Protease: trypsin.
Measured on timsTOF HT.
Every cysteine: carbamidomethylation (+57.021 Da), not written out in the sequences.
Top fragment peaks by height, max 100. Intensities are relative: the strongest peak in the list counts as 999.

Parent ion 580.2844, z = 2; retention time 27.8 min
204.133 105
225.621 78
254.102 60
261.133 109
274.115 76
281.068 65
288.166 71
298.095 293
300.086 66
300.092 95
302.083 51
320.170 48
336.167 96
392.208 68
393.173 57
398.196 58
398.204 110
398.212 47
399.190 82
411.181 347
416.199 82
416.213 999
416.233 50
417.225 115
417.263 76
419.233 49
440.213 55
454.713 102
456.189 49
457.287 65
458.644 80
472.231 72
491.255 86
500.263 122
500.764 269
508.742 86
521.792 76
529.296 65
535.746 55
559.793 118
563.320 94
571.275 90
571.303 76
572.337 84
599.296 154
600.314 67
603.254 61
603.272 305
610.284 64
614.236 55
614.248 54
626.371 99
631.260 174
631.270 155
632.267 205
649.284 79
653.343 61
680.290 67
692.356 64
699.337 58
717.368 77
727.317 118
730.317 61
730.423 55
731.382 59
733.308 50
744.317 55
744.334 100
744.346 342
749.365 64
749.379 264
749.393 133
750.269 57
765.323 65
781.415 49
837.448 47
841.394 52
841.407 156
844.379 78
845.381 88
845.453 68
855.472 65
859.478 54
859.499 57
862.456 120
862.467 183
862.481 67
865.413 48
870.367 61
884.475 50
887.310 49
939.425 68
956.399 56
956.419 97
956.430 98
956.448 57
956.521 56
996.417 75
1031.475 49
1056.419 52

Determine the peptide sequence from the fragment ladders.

Converting the precursor at m/z 580.2844 (2+) to neutral mass gives 1158.554 Da.

With water plus a proton (19.018) as the starting point, the y ladder from the C-terminus reads:
y2 204.133: +185.115 = a mass that would fit G + K
y4 416.213: +212.080 = a mass that would fit D + P
y5 529.296: +113.083 = L/I
y6 692.356: +163.060 = Y
y7 749.379: +57.023 = G
y8 862.467: +113.088 = L/I
Subtract the last y ion from the whole peptide (MH+): 297.09 = a mass that would fit C(+57.02) + H

The b ions, taken from the N-terminus, build up from a proton (1.007):
b2 298.095: +297.088 = a mass that would fit C(+57.02) + H
b3 411.181: +113.086 = L/I
b5 631.270: +220.089 = a mass that would fit G + Y
b6 744.346: +113.076 = L/I
b7 841.407: +97.061 = P
b8 956.430: +115.023 = perhaps D
Remaining mass between the last b ion and MH+ - H2O: 185.12 = a mass that would fit G + K

Partial sequence: <gap 297.088>LGYLP<gap 115.023><gap 185.115>. L = Leu or Ile.

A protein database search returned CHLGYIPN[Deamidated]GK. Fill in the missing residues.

297.088: C[Carbamidomethyl]H, 297.090 by calculation
115.023: N[Deamidated], 115.027 by calculation
185.115: GK, 185.116 by calculation
Calculated mass 1158.549 Da; observed 1158.554 Da.

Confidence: 90%
Matched peaks:
416.213,y4
411.181,b3
744.346,b6
603.272,a5
298.095,b2
749.379,y7
862.467,y8
841.407,b7
631.270,b5
500.263,y9^2
398.204,y4-H2O
204.133,y2
956.430,b8
571.275,precursor-H2O^2
399.190,y4-NH3
996.417,b9-NH3
845.453,y8-NH3
529.296,y5
692.356,y6
393.173,b3-H2O